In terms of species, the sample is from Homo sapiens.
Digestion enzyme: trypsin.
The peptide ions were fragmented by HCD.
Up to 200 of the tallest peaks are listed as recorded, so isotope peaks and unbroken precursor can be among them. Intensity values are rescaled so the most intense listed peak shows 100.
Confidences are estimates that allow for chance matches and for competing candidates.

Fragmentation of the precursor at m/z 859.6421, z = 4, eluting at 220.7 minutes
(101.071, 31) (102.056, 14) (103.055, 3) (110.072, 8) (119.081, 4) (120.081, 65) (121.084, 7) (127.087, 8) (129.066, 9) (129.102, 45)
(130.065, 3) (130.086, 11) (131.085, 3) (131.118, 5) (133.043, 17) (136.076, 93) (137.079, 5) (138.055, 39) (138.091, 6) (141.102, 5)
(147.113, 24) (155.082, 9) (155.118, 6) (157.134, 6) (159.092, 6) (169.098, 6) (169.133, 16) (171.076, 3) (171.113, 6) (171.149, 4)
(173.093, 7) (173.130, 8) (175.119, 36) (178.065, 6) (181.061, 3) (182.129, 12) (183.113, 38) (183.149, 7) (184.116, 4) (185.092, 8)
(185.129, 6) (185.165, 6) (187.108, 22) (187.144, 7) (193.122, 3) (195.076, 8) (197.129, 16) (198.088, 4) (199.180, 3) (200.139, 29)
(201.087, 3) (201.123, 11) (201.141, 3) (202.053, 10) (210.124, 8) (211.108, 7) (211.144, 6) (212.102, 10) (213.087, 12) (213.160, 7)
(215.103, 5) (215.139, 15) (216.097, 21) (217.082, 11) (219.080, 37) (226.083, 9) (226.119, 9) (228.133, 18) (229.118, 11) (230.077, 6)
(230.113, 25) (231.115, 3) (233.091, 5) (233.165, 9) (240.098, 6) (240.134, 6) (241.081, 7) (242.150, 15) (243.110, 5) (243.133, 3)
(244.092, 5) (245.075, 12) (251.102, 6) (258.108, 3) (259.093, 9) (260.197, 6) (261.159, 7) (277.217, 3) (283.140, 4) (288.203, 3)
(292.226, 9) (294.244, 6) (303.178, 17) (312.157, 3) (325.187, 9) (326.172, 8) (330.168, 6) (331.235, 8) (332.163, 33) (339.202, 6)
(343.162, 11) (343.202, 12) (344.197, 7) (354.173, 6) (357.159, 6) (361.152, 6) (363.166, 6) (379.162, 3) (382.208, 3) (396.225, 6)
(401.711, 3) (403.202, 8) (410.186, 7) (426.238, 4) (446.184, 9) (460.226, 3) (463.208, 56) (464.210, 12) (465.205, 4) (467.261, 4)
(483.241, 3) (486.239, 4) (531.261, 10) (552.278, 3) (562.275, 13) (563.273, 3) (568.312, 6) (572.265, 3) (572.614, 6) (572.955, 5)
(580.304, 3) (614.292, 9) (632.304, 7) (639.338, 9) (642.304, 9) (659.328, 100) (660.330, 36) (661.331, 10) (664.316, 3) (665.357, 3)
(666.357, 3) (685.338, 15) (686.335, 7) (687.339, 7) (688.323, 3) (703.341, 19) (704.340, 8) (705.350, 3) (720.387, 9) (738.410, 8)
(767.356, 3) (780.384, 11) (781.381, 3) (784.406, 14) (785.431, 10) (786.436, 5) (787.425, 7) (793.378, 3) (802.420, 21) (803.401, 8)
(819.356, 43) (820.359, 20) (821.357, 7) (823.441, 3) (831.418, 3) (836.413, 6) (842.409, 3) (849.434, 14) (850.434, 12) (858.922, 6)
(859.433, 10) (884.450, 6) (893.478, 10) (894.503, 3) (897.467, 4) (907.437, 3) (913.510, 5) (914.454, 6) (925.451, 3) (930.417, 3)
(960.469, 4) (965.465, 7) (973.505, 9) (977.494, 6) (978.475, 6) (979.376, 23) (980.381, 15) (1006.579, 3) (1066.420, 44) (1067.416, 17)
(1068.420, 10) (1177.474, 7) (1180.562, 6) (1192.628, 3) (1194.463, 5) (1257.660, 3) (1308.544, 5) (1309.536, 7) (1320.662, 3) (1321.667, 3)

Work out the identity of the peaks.
175.119 → y1 +R
303.178 → y2 +Q
463.208 → y3 +C[+57.0215]
562.275 → y4 +V
659.328 → y5 +P
330.168 → y5++
819.356 → y6 +C[+57.0215]
410.186 → y6++
979.376 → y7 +C[+57.0215]
1066.420 → y8 +S
1194.463 → y9 +Q
219.080 → b2 +AM[+15.9949]
332.163 → b3 +L
403.202 → b4 +A
460.226 → b5 +G
531.261 → b6 +A
632.304 → b7 +T
703.341 → b8 +A
802.420 → b9 +V
965.465 → b10 +Y
1180.562 → b12 +SQ
446.184 → y3-NH3
642.304 → y5-NH3
155.082 → b2-CH4SO
339.202 → b4-CH4SO
396.225 → b5-CH4SO
467.261 → b6-CH4SO
614.292 → b7-H2O
685.338 → b8-H2O
738.410 → b9-CH4SO
784.406 → b9-H2O
129.066 → internal AG
157.134 → internal LA-CO
169.133 → internal PV-CO
171.113 → internal AV
173.093 → internal AT
185.129 → internal LA
187.144 → internal IT-CO
197.129 → internal PV
198.088 → internal SQ-H2O
212.102 → internal TQ-H2O
215.139 → internal IT
216.097 → internal SQ
217.082 → internal TD
226.083 → internal EN-H2O
230.113 → internal TQ
233.091 → internal YS-H2O
233.165 → internal FI-CO
242.150 → internal QL
243.110 → internal NQ
244.092 → internal EN
245.075 → internal DE
251.102 → internal YS
261.159 → internal FI
357.159 → internal C[+57.0215]PV
361.152 → internal YSQ-H2O
363.166 → internal SQF
379.162 → internal YSQ
101.071 → immonium Q
102.056 → immonium E
120.081 → immonium F
133.043 → immonium C(cam)
136.076 → immonium Y
121.084 → immonium F isotope
137.079 → immonium Y isotope
231.115 → internal TQ isotope
464.210 → y3 isotope
563.273 → y4 isotope
660.330 → y5 isotope
661.331 → y5 2nd isotope
686.335 → b8-H2O isotope
704.340 → b8 isotope
705.350 → b8 2nd isotope
820.359 → y6 isotope
821.357 → y6 2nd isotope
980.381 → y7 isotope
1067.416 → y8 isotope
1068.420 → y8 2nd isotope

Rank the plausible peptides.
AM[+15.9949]LAGATAVYSQFITQLTDENQSC[+57.0215]C[+57.0215]PVC[+57.0215]QR
Match probability: 0.99

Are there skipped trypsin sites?
No.